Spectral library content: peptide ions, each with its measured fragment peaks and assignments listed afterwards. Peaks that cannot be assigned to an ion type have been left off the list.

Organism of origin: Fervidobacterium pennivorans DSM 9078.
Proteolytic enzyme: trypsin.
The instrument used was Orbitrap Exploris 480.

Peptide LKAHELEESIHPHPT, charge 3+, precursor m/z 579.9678
217.118 / 100 y2+
226.119 / 21 y4++
242.187 / 11 b2+
338.145 / 13 internal-AHE
354.172 / 24 y3+
451.232 / 39 y4+
570.281 / 19 y5-H2O+
588.287 / 14 y5+
644.344 / 15 b11++
704.326 / 10 y12-H2O++
739.854 / 25 y13-H2O++
748.868 / 17 y13++
899.442 / 32 y8-H2O+
1019.507 / 16 b9-H2O+
1037.520 / 15 b9+
1046.484 / 16 y9+
1287.665 / 10 b11+
1288.633 / 14 y11+
Probability: 0.99